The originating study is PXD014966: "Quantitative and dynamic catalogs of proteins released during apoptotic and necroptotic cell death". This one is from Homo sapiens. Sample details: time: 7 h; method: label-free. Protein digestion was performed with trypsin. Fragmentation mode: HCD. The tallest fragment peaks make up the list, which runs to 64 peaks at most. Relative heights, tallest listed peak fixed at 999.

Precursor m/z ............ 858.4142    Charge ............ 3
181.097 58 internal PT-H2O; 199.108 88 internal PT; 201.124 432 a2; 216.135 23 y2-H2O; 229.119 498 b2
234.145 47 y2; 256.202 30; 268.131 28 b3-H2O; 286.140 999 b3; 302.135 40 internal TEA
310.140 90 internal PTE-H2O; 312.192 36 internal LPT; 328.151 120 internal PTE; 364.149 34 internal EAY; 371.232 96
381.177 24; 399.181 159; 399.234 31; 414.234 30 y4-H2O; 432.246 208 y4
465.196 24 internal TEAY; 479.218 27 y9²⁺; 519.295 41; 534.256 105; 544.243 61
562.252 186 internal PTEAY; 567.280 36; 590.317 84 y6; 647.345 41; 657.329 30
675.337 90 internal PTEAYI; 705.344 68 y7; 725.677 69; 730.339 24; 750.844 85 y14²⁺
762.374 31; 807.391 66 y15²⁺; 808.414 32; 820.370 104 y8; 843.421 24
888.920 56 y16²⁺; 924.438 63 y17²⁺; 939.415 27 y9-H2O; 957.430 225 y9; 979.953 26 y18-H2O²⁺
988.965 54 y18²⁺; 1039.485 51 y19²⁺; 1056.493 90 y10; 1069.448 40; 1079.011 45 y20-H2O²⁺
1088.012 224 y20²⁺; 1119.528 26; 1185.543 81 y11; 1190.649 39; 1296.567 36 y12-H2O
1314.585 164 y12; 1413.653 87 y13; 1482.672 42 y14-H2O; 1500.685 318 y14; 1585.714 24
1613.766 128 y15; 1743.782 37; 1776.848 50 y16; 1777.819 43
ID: DLGLPTEAYISVEEVHDDGTPTSK
Match confidence: confident
Formula: C111H173N27O43; Calculated mass: 2572.2181 Da; Intensity explained: 83%; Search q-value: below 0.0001; Organism: Homo sapiens